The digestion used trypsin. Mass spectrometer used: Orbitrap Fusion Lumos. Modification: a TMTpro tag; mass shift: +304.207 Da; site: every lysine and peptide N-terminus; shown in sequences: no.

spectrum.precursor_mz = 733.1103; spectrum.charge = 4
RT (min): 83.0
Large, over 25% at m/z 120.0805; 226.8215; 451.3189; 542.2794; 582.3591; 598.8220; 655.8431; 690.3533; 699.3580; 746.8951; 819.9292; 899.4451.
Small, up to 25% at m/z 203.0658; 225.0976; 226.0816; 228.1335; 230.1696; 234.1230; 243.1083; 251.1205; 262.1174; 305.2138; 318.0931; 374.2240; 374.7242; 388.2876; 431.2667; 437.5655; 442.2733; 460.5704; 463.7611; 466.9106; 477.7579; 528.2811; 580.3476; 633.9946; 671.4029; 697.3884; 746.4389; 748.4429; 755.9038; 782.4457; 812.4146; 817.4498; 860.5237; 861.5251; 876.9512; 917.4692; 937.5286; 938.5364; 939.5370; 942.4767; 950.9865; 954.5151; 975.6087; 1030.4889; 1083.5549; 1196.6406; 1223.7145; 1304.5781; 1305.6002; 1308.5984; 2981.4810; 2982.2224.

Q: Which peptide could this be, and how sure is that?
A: HFIDHEINSIQNFMSDDMK
Assignment confidence: 0.90

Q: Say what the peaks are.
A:
* 451.3189 = y1 +K
* 582.3591 = y2 +M
* 697.3884 = y3 +D
* 812.4146 = y4 +D
* 899.4451 = y5 +S
* 1030.4889 = y6 +M
* 442.2733 = b1 +H
* 817.4498 = b4 +FID
* 954.5151 = b5 +H
* 477.7579 = b5 2+
* 1083.5549 = b6 +E
* 542.2794 = b6 2+
* 1196.6406 = b7 +I
* 598.8220 = b7 2+
* 655.8431 = b8 2+ +N
* 437.5655 = b8 3+
* 699.3580 = b9 2+ +S
* 755.9038 = b10 2+ +I
* 819.9292 = b11 2+ +Q
* 876.9512 = b12 2+ +N
* 633.9946 = b13 3+ +F
* 690.3533 = b9-H2O 2+
* 746.8951 = b10-H2O 2+
* 203.0658 = internal SD
* 228.1335 = internal IN
* 234.1230 = internal NF-CO
* 243.1083 = internal QN
* 262.1174 = internal NF
* 318.0931 = internal SDD
* 120.0805 = Imm-F
* 305.2138 = tag ion

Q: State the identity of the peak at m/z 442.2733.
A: m/z 442.2733 is b1: the first residue (H), charge 1+.

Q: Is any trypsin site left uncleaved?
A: No missed cleavages.